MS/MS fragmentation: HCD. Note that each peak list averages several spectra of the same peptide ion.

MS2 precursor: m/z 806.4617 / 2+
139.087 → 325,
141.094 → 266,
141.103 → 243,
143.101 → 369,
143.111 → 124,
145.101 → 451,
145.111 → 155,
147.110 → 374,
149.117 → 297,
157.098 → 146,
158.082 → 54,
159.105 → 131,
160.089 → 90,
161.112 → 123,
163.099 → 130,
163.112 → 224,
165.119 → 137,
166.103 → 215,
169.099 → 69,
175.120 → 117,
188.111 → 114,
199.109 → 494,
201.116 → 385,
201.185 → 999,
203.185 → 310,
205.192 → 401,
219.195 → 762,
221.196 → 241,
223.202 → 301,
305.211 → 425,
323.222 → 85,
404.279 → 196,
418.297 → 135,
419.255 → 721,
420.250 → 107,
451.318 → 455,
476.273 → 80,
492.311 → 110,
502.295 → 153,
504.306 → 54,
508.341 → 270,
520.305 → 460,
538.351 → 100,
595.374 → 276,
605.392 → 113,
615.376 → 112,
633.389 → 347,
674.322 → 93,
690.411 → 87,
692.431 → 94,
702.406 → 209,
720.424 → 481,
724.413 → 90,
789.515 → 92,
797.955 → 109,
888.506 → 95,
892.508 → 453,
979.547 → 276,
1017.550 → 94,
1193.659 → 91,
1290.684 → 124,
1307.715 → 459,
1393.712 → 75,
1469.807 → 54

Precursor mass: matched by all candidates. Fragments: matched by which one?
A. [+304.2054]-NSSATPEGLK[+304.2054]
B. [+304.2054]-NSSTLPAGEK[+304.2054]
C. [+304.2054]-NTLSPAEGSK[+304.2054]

Best fit: C
The b and y ion matches total 3 for A, 3 for B and 13 for C.

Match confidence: near certain
Interpreted peaks: tag ion = 305.211, b1 = 419.255, y1 = 451.318, a2 = 492.311, b2-H2O = 502.295, b2 = 520.305, y2 = 538.351, y3 = 595.374, a3 = 605.392, b3-H2O = 615.376, b3 = 633.389, a4 = 692.431, b4-H2O = 702.406, b4 = 720.424, y4 = 724.413, parent-NH3^2+ = 797.955, b6 = 888.506, y6 = 892.508, y7 = 979.547, b7 = 1017.550, y9 = 1193.659